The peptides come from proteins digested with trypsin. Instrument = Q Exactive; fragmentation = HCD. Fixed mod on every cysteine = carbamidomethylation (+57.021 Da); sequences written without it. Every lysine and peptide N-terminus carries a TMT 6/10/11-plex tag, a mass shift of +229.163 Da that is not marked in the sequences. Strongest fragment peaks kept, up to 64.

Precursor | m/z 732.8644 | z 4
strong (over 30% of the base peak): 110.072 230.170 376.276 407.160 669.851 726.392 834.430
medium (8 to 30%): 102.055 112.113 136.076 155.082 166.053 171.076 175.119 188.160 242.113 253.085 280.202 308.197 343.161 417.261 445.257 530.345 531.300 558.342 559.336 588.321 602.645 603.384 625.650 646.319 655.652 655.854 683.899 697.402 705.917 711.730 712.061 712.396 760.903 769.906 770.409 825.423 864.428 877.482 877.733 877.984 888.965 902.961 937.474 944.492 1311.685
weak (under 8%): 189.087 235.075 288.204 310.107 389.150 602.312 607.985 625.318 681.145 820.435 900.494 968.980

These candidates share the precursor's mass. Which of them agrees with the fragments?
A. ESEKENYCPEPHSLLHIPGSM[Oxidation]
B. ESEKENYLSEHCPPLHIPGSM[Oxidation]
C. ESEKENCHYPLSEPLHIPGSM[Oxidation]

(B)
Ion types: b and y; matched: 7 for A, 13 for B and 6 for C.

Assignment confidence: 0.99
Ion assignments: immonium E = 102.06, immonium H = 110.07, immonium Y = 136.08, internal PG = 155.08, y1+ = 166.05, y2-CH4SO+ = 189.09, tag ion = 230.17, y2-H2O+ = 235.08, internal PGS = 242.11, y2+ = 253.09, internal PPL = 308.20, y3+ = 310.11, y4-CH4SO+ = 343.16, y4-H2O+ = 389.15, y4+ = 407.16, internal PPLH = 445.26, b5++ = 531.30, internal PPLHI = 558.34, b6++ = 588.32, b11+++ = 602.31, b11+++ iso1 = 602.65, b12+++ = 655.65, b7++ = 669.85, b8++ = 726.39, b9-H2O++ = 760.90, b9++ = 769.91, b9++ iso1 = 770.41, b10-H2O++ = 825.42, b10++ = 834.43, y9-CH4SO+ = 900.49, b11++ = 902.96